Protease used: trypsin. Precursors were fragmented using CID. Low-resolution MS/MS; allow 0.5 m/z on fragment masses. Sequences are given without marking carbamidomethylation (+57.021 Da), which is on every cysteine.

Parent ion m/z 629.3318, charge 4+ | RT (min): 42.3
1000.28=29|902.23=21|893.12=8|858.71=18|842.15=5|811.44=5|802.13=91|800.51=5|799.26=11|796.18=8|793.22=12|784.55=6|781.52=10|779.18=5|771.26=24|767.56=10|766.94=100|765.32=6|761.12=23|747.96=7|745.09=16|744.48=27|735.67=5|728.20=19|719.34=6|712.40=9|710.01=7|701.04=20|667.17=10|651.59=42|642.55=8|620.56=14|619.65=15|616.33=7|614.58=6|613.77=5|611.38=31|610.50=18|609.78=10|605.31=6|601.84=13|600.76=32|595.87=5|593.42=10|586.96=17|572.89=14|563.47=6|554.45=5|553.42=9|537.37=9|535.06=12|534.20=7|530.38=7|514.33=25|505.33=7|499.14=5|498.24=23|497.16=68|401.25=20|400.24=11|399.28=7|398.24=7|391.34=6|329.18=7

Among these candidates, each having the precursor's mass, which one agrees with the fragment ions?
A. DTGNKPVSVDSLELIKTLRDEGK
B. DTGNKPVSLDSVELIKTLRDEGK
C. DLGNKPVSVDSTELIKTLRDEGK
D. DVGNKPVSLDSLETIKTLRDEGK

Answer: B

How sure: good, 90%
Assignments: 530.38 (y9++) | 586.96 (y10++) | 651.59 (y11++) | 701.04 (y12++) | 744.48 (y13++) | 802.13 (y14++) | 858.71 (y15++) | 572.89 (y15+++) | 902.23 (y16++) | 1000.28 (y18++) | 667.17 (y18+++) | 766.94 (y21+++) | 712.40 (b7+) | 799.26 (b8+) | 400.24 (b8++) | 514.33 (b10++) | 642.55 (y11-H2O++) | 728.20 (b20+++ or b14++) | 771.26 (b21+++ or a8+)